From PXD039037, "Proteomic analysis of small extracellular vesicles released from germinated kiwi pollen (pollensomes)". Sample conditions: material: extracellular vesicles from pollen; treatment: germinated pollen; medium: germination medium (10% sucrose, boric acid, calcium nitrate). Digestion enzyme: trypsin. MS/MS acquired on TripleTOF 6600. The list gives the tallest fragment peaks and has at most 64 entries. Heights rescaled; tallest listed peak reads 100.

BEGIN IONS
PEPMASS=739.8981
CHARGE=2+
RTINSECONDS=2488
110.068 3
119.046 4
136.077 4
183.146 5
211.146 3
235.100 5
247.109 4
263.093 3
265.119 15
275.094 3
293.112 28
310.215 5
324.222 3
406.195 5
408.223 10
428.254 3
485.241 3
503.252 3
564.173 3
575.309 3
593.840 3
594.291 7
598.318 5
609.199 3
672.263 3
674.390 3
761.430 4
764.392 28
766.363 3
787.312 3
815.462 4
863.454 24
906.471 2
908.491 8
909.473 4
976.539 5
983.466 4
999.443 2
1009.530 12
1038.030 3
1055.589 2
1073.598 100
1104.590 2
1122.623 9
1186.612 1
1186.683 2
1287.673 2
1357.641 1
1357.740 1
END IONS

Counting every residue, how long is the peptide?
The peptide has 13 residues.

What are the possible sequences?
EYLPIVGLADFNK
Conf.: 99%

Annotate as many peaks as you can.
y3 at 408.223; y5 at 594.291; y7 at 764.392; y8 at 863.454; y9 at 976.539; y10 at 1073.598; y11 at 1186.683; y11(2+) at 593.840; b2 at 293.112; b3 at 406.195; b4 at 503.252; y10-H2O at 1055.589; b4-H2O at 485.241; b5-H2O at 598.318; a2 at 265.119; imm(Y) at 136.077

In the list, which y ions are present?
y3, y5, y7, y8, y9, y10 and y11.